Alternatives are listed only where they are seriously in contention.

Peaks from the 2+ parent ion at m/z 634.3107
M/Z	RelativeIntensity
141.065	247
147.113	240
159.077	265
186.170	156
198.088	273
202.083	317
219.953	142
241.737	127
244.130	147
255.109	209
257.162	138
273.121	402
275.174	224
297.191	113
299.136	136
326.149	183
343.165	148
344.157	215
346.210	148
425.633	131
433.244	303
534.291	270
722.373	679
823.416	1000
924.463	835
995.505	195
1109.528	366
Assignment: ASGGATTSTTSAQK
Est. probability: 99%
Alternative assignments: none in contention
Elemental formula: C49H86N16O23
Error: +1.3 ppm
Cleavages seen: 10 of 13
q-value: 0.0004
Neutral mass: 1266.607 Da
Peaks accounted for: b2-H2O 141.065, y1 147.113, b2 159.077, b3-H2O 198.088, int SGG 202.083, b4-H2O 255.109, y2-H2O 257.162, b4 273.121, y2 275.174, b5-H2O 326.149, b5 344.157, y3 346.210, y4 433.244, y5 534.291, y7 722.373, y8 823.416, y9 924.463, y10 995.505, y12 1109.528

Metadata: enzyme=trypsin. Setup: Orbitrap Exploris 240, HCD.